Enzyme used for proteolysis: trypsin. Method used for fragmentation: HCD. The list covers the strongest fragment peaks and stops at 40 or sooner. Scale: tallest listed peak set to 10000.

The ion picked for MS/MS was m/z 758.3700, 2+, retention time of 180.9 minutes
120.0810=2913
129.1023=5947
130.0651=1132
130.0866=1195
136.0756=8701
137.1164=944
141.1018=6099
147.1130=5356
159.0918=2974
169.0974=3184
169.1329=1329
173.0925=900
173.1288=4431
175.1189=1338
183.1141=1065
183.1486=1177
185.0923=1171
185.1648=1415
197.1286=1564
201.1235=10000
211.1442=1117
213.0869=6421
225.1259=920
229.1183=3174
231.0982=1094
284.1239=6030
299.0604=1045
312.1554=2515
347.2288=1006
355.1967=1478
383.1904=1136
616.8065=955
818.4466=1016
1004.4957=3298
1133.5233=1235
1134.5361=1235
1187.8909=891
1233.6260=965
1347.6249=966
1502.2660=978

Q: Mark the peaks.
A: 141.1018 -> a2, 284.1239 -> b3, 129.1023 -> y1-H2O, 147.1130 -> y1, 1004.4957 -> y9, 169.0974 -> b2, 159.0918 -> immonium W, 312.1554 -> internal PDV, 355.1967 -> a4, 130.0866 -> y1-NH3, 383.1904 -> b4, 818.4466 -> y7, 347.2288 -> y3, 1347.6249 -> y12, 616.8065 -> y11++

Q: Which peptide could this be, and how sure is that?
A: {"APDVEGQ(+0.98)GLDWSLK": "near certain"}

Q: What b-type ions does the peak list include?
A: b2, b3 and b4.